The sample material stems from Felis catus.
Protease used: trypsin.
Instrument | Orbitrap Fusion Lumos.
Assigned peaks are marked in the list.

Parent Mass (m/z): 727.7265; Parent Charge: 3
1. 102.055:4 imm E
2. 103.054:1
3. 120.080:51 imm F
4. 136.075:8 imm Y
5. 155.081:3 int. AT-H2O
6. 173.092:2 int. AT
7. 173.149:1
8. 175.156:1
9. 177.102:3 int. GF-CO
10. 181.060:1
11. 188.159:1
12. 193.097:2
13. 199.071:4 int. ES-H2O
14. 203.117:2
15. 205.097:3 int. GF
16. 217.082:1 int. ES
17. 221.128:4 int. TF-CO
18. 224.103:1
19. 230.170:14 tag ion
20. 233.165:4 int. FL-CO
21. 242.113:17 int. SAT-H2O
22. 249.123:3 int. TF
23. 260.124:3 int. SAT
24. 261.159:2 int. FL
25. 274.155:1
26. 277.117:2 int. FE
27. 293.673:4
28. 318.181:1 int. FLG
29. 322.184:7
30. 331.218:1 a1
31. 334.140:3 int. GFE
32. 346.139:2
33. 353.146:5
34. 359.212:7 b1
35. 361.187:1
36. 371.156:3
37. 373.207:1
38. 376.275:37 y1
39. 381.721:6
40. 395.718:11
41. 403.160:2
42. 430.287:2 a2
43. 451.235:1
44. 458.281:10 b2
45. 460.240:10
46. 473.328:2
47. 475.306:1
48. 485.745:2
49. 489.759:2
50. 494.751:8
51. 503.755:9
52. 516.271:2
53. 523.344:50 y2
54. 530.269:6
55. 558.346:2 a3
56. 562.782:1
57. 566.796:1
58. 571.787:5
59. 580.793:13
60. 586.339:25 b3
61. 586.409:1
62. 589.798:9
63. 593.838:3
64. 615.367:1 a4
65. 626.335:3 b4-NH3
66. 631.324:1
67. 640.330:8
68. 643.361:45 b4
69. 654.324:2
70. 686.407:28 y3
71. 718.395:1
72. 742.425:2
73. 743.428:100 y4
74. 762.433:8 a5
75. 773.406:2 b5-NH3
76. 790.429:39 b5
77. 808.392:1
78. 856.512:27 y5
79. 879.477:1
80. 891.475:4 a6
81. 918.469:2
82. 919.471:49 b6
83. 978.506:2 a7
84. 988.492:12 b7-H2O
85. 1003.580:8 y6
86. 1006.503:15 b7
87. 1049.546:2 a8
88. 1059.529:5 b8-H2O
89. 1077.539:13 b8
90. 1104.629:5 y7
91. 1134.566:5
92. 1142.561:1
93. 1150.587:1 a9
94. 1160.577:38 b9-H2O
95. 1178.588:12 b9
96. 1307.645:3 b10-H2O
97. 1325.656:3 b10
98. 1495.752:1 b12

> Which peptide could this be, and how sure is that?
* (+229.16)-EVQGFESATFLGYFK(+229.16) (almost certain, 99%)

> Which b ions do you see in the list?
b1, b2, b3, b4, b5, b6, b7, b8, b9, b10 and b12.

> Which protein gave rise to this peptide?
Gelsolin (GSN, Q3SX14, Bos taurus), residues 97 to 111; the same sequence is also encoded elsewhere (other genes: 1).

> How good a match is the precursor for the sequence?
Theory gives m/z 727.7259; the error is then +0.8 ppm.